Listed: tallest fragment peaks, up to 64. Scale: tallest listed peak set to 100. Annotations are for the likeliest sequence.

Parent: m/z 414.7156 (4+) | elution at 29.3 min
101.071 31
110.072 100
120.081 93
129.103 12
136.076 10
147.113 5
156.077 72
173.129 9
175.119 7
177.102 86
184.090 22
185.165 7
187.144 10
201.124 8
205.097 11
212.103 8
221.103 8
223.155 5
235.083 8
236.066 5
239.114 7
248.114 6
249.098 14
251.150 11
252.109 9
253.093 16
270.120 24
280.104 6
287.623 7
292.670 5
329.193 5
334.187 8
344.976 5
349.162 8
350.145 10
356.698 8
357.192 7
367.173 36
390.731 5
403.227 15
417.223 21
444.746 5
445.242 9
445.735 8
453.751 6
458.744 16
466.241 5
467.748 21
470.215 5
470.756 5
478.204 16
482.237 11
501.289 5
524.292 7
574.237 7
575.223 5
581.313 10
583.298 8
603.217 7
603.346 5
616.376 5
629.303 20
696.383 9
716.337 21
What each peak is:
101.071: immonium Q
110.072: immonium H
120.081: immonium F
156.077: y_1
177.102: a_2
184.090: y_3^2+
205.097: b_2
212.103: int(PN)
221.103: int(HT-H2O)
223.155: int(HL-CO)
239.114: int(HT)
251.150: int(HL)
252.109: y_2-H2O
253.093: y_2-NH3
270.120: y_2
349.162: y_3-H2O
350.145: y_3-NH3
367.173: y_3
417.223: b_7^2+
458.744: b_8-H2O^2+
466.241: int(HTLN)
467.748: b_8^2+
470.215: b_4
478.204: y_4-NH3
524.292: b_9^2+
581.313: b_10^2+
583.298: b_5
696.383: b_6
Sequences that fit:
* GFQHLLHTLNQPNH	confident
Elemental formula: C74H110N24O20
Calculated monoisotopic mass: 1654.8328 Da
Precursor mass error: +0.3 ppm
Backbone bonds with an ion: 11 of 13
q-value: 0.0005
Cleavage: one end was not made by the enzyme
Order not fixed by the main ion series: G1-F2, Q3-H4

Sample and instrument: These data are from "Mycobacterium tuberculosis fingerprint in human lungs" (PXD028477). The study's record names Homo sapiens and Mycobacterium tuberculosis H37Rv. Conditions of this sample: material: exhaled breath condensate; extract: total protein, trypsin digest. Protease used: trypsin. The measurements were made on Q Exactive HF-X.